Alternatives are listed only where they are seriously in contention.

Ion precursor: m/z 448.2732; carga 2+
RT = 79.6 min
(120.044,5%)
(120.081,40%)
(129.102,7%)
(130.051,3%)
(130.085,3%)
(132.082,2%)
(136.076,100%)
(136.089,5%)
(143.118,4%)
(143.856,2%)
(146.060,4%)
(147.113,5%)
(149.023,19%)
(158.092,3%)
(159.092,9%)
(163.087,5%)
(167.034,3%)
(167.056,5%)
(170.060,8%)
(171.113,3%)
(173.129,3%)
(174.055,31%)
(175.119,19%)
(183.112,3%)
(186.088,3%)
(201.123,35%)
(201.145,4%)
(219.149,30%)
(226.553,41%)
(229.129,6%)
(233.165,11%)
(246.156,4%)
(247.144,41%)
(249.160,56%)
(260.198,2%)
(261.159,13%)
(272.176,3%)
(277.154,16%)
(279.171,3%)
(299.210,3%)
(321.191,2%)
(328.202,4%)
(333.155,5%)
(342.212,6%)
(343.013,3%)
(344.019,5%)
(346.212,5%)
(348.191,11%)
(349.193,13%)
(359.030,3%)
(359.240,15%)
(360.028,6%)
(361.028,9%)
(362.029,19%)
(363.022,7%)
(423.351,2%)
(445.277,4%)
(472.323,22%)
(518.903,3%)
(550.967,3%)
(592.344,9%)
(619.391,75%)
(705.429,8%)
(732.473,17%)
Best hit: YLFILAR
ID confidence: 0.99
Modifications: none; Formula: C45H70N10O9; Monoisotopic mass: 894.5327 Da; Precursor mass error: -1.0 ppm; Intensity explained: 50%; Bond coverage: 6 of 6; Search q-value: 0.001; From protein: peptidoglycan glycosyltransferase (CBS1_03150, A0ABX5QR04); Measured neutral mass: 894.532 Da
Fragment assignments: imm F = 120.081; imm Y = 136.076; y1-17 = 158.092; y1 = 175.119; y2-17 = 229.129; int LF-28 = 233.165; y2 = 246.156; a2 = 249.160; int LF = 261.159; b2 = 277.154; y3-17 = 342.212; y3 = 359.240; int FILA = 445.277; y4 = 472.323; y5 = 619.391; y6 = 732.473

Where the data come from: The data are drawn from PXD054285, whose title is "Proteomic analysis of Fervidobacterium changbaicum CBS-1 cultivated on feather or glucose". The sample was obtained from Fervidobacterium changbaicum. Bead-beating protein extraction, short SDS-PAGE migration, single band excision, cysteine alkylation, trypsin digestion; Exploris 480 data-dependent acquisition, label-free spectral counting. Conditions of this sample: strain: CBS-1; genome: CP026721. Cleaved with trypsin. The experiment used Orbitrap Exploris 480 as its mass spectrometer.